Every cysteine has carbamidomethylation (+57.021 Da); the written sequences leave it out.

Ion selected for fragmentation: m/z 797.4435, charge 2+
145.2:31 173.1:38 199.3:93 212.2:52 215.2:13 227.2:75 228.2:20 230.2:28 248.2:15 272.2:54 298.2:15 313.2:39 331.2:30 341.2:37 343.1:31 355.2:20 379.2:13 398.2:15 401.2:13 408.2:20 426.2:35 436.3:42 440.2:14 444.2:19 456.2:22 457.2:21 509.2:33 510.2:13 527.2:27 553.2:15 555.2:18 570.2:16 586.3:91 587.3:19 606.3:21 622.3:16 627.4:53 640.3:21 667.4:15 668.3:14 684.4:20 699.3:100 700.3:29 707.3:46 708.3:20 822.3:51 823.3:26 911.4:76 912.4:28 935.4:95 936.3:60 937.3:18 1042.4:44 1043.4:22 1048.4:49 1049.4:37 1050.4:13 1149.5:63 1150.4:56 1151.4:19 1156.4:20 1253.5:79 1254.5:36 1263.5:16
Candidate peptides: {"LINPNMLVLGQEPR": 0.99}
PTMs: none
Formula: C70H120N20O20S
Theoretical neutral mass: 1592.8708 Da
Precursor mass error: +1.0 ppm
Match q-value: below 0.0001
Protein's organism: Drosophila melanogaster
Peak annotations:
- 199.3: a2
- 227.2: b2
- 272.2: y2
- 313.2: a3
- 341.2: b3
- 401.2: y3
- 456.2: y8^2
- 586.3: y5
- 587.3: y5+i
- 627.4: y11^2
- 684.4: y12^2
- 699.3: y6
- 700.3: y6+i
- 911.4: y8
- 912.4: y8+i
- 1042.4: y9
- 1043.4: y9+i
- 1156.4: y10
- 1253.5: y11
- 1254.5: y11+i

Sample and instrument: Species listed for the study: Drosophila melanogaster and Homo sapiens. Experimental condition: strain: S2. Peptides were generated by digestion with trypsin. The instrument was Orbitrap Fusion. Low-resolution MS/MS; allow 0.5 m/z on fragment masses.